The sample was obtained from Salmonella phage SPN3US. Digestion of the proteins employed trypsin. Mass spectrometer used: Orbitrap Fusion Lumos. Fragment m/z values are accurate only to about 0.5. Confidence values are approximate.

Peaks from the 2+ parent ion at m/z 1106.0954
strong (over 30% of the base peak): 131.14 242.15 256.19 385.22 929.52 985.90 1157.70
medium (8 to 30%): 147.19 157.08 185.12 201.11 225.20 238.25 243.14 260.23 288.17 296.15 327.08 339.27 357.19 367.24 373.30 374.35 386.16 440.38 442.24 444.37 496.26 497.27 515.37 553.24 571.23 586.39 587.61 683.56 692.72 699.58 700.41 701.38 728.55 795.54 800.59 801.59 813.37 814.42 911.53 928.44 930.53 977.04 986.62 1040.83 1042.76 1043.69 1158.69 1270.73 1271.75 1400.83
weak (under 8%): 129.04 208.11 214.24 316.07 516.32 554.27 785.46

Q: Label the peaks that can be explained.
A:
985.90	y_19++
242.15	b_2
929.52	y_9
1157.70	y_11
515.37	y_5
260.23	y_2
586.39	y_6
700.41	y_13++
444.37	y_4
1042.76	y_10
1158.69	y_11 M+1
373.30	y_3
800.59	y_8
225.20	b_2-NH3
930.53	y_9 M+1
699.58	y_7
1043.69	y_10 M+1
147.19	y_1
339.27	b_3
801.59	y_8 M+1
1270.73	y_12
911.53	y_9-H2O
497.27	b_5
516.32	y_5 M+1
129.04	y_1-H2O
214.24	a_2

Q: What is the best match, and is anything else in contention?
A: IQPSAEGEELDLETLAAALLK
Confidence in the match: 99%